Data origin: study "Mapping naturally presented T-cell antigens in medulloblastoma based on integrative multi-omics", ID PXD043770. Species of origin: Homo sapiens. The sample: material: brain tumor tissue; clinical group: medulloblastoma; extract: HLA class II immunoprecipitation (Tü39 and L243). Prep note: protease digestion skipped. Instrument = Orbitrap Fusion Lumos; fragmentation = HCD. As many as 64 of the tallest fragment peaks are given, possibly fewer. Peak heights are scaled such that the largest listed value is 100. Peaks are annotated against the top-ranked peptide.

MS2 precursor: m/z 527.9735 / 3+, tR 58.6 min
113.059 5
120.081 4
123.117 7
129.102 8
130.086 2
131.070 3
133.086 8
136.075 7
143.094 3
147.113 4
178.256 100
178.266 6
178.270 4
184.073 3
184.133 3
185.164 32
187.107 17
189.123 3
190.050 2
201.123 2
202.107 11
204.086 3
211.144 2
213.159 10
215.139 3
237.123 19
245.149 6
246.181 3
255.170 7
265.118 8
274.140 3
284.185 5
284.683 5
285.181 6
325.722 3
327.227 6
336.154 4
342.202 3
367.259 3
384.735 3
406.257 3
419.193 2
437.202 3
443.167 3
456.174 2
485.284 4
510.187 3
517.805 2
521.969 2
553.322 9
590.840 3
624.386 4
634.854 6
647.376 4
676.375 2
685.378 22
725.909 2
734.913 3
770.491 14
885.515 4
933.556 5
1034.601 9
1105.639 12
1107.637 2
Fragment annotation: 147.113 y1; 246.181 y2; 770.491 y6; 933.556 y7; 1034.601 y8; 517.805 y8²⁺; 1105.639 y9; 553.322 y9²⁺; 634.854 y10²⁺; 685.378 y11²⁺; 734.913 y12²⁺; 213.159 b2; 129.102 y1-H2O; 130.086 y1-NH3; 676.375 y11-H2O²⁺; 725.909 y12-H2O²⁺; 185.164 a2; 521.969 precursor-H2O³⁺; 336.154 TYA internal; 437.202 TYAT internal; 624.386 PKIWV internal; 136.075 Imm-Y
Sequences that fit:
1. LVTYATYPKIWVK (confidence 99%)
Mods: none; Molecular formula: C79H120N16O18; Error: +1.3 ppm; Bonds covered: 9 of 12; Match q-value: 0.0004